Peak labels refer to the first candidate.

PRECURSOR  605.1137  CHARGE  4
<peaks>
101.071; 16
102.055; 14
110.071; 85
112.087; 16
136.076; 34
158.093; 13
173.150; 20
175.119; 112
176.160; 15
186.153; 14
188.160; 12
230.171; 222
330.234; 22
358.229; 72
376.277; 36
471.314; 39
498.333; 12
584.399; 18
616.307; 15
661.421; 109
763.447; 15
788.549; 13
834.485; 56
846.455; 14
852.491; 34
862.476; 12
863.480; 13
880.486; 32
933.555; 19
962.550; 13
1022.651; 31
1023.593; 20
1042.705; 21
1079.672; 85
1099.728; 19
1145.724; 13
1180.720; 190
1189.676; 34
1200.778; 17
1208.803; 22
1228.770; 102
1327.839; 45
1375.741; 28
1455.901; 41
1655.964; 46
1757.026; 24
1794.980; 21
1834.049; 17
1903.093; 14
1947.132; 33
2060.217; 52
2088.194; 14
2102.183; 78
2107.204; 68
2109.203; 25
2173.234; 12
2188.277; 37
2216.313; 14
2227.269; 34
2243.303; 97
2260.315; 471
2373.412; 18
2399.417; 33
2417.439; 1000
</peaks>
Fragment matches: y1 at 175.119, y3 at 661.421, y5 at 863.480, y6 at 962.550, y8 at 1189.676, y10 at 1375.741, y12 at 1834.049, y13 at 1947.132, y14 at 2060.217, b1 at 358.229, b2 at 471.314, b3 at 584.399, b5 at 1042.705, b6 at 1099.728, b7 at 1228.770, b8 at 1327.839, b9 at 1455.901, b12 at 1757.026, y1-NH3 at 158.093, y5-NH3 at 846.455, a1 at 330.234, a7 at 1200.778, parent at 2417.439, imm Q at 101.071, imm E at 102.055, imm R-NH3 at 112.087, intact tag at 230.171
Leading candidate: (tmt)-QILTK(tmt)GEVQVSDK(tmt)ER (prob. 0.99)
Monoisotopic mass: 2416.4258 Da | Precursor error: -0.0 ppm | Explained intensity: 55% | Bonds covered: 11 of 14 | From protein: Ribosome maturation protein SBDS (SBDS, Q9Y3A5) | Location: 86-100 | Organism: Homo sapiens | Neutral mass: 2416.426 Da

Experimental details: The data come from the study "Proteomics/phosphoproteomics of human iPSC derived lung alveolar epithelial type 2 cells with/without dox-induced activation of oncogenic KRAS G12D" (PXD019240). The material is from Homo sapiens. The sample: strain: iPSC line with NKX2-1 GFP and SFTPC tdTomato reporters; material: iPSC-derived alveolar epithelial type 2 cells; genotype: doxycycline-inducible KRAS G12D in AAVS1; extract: whole proteome; tmt mix: doxycycline vs vehicle. The protease used was trypsin. These spectra were measured on Q Exactive HF-X. Multiply charged fragments may be listed at their singly charged m/z, since the data were charge-deconvoluted.